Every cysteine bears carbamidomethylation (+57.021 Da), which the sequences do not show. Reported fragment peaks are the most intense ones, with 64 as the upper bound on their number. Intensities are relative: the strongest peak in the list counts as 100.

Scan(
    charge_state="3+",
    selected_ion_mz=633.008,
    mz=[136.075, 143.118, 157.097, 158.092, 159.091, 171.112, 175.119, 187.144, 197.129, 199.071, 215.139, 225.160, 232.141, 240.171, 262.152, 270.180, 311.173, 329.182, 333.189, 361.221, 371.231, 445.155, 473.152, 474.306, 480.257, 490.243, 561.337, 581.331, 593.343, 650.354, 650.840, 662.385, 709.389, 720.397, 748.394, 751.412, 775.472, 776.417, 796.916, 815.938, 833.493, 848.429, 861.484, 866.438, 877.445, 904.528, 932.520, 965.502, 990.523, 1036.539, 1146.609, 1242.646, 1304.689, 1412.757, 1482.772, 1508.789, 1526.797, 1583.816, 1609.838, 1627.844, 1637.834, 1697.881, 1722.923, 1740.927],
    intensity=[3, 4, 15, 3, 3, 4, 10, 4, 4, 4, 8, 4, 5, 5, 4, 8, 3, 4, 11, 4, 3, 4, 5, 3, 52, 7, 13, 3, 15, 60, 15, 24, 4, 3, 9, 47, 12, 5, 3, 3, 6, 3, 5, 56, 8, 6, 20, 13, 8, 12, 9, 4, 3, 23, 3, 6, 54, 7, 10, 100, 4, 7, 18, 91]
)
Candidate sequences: unidentified
Precursor neutral mass: 1896.002 Da

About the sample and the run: The origin of the sample is Enterobacter cloacae. Recorded for this sample: strain: ATCC 23355; material: cell lysate; extract: streptavidin enrichment of click-labelled proteins. The proteins underwent trypsin digestion. Instrument | Q Exactive Plus. The peak lists were processed by MaxQuant, which moves fragments of known charge to their 1+ m/z.